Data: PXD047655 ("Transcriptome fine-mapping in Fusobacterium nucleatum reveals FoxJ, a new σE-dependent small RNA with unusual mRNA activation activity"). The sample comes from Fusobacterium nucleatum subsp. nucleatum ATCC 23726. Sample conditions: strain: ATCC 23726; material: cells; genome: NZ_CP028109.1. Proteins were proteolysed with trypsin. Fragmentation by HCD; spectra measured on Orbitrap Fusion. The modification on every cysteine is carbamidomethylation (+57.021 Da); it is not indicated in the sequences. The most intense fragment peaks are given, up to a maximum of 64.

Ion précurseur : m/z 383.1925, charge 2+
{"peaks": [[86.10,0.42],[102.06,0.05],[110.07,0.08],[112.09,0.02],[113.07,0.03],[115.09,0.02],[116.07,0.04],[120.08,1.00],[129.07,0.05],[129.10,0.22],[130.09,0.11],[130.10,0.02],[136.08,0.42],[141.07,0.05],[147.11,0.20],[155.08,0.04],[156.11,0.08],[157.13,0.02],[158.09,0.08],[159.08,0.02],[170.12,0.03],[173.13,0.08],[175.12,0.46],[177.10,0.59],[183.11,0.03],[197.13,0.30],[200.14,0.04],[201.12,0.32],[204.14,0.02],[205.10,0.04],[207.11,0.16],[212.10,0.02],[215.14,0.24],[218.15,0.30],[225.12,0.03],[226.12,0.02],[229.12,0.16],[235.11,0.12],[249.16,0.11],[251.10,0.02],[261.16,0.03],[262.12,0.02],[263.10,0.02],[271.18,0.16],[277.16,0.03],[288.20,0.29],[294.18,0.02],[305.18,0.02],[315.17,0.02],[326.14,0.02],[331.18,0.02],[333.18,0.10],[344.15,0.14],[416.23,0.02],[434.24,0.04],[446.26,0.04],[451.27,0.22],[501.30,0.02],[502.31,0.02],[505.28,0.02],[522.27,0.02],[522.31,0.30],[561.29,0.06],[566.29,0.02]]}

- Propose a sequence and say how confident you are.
  GFDLDAK (99%)

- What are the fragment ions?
    147.11 y1
  218.15 y2
  333.18 y3
  446.26 y4
  561.29 y5
  205.10 b2
  129.10 y1-H2O
  130.09 y1-NH3
  200.14 y2-H2O
  201.12 y2-NH3
  315.17 y3-H2O
  177.10 a2
  229.12 internal-DL
  235.11 internal-FD-CO
  263.10 internal-FD
  344.15 internal-DLD
  86.10 imm L/I
  120.08 imm F

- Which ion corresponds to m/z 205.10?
  Peak at m/z 205.10, assigned b2: the first 2 residues (GF), charge 1+.

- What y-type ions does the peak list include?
  y1, y2, y3, y4 and y5.